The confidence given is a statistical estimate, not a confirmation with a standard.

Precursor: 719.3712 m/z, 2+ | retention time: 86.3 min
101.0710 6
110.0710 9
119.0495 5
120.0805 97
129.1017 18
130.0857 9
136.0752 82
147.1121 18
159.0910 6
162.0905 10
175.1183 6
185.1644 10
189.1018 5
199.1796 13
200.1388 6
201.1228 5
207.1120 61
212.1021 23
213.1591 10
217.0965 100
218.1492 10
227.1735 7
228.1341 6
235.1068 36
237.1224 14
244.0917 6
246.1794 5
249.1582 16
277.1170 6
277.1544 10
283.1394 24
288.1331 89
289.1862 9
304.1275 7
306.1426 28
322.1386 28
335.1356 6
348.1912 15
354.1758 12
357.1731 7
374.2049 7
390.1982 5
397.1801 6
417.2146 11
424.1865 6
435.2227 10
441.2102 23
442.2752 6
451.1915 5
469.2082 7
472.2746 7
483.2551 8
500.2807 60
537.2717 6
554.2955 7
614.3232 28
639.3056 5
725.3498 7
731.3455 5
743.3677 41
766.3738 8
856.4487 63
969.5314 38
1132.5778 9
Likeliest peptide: FSAYLLENPNAAK
Confidence: secure, 99%
Molecular formula: C66H100N16O20; Calculated monoisotopic mass: 1436.7300 Da; Mass error: -1.5 ppm; Precursor neutral mass: 1436.728 Da
Assigned peaks: 120.0805 is immonium F, 129.1017 is y_1-H2O, 130.0857 is y_1-NH3, 136.0752 is immonium Y, 147.1121 is y_1, 199.1796 is internal LL-CO, 200.1388 is y_2-H2O, 201.1228 is y_2-NH3, 207.1120 is a_2, 212.1021 is internal NP, 217.0965 is b_2-H2O, 218.1492 is y_2, 227.1735 is internal LL, 235.1068 is b_2, 244.0917 is internal EN, 249.1582 is internal YL-CO, 277.1544 is internal YL, 283.1394 is internal PNA, 288.1331 is b_3-H2O, 289.1862 is y_3, 304.1275 is internal SAY-H2O, 306.1426 is b_3, 322.1386 is internal SAY, 348.1912 is internal AYL, 354.1758 is internal PNAA, 357.1731 is internal LEN, 397.1801 is internal NPNA, 435.2227 is internal SAYL, 441.2102 is a_4, 451.1915 is b_4-H2O, 469.2082 is b_4, 483.2551 is y_5-NH3, 500.2807 is y_5, 614.3232 is y_6, 725.3498 is y_7-H2O, 743.3677 is y_7, 856.4487 is y_8, 969.5314 is y_9

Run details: Proteins were cut into peptides with trypsin. Acquisition details: instrument Q Exactive, fragmentation HCD.